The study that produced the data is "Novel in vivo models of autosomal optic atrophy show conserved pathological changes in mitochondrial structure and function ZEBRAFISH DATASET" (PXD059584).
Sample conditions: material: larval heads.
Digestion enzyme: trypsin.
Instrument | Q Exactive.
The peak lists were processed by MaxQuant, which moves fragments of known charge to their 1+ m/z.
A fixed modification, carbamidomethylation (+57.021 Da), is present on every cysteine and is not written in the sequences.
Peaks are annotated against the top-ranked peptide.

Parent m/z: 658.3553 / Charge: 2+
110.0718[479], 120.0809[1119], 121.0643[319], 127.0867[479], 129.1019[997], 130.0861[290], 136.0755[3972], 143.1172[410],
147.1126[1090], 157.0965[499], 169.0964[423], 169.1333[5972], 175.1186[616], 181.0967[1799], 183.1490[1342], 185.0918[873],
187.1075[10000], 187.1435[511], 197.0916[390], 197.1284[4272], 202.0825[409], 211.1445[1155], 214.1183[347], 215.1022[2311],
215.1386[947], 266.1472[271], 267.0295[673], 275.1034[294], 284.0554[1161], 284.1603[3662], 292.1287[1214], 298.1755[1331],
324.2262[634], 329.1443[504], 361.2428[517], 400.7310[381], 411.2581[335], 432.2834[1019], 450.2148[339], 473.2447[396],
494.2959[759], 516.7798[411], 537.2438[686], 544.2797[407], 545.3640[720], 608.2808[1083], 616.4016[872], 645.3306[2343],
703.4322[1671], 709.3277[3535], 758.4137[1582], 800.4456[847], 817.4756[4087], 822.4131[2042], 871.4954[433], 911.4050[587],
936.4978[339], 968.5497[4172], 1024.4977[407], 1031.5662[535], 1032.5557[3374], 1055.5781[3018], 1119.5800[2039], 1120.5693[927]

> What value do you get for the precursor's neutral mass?
A neutral mass of 1314.696 Da follows from (m/z − 1.00728) × 2.

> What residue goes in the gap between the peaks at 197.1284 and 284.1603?
The residue matching the gap of 87.0319 is serine (S), residue mass 87.0320.

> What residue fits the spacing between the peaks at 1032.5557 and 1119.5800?
A gap of 87.0243 fits serine (S), residue mass 87.0320.

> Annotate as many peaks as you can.
175.1186	y1
450.2148	y4
537.2438	y5
608.2808	y6
709.3277	y7
822.4131	y8
1032.5557	y10
516.7798	y10^2
1119.5800	y11
197.1284	b2
284.1603	b3
494.2959	b5
473.2447	y5-CH4SO
544.2797	y6-CH4SO
645.3306	y7-CH4SO
758.4137	y8-CH4SO
871.4954	y9-CH4SO
968.5497	y10-CH4SO
1055.5781	y11-CH4SO
266.1472	b3-H2O
169.1333	a2
298.1755	int(SPL)
324.2262	int(PLL)
411.2581	int(SPLL)

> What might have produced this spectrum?
PVSPLLTASGM(ox)AR (almost certain, 99%)

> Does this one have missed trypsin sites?
Zero missed sites.

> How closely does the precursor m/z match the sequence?
The error is -0.4 ppm relative to the theoretical m/z of 658.3556.

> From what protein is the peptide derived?
Creatine kinase S-type, mitochondrial isoform X2 (ckmt2b, A0AC58JL81), residues 226 to 238 (other genes whose proteins hold it: 1).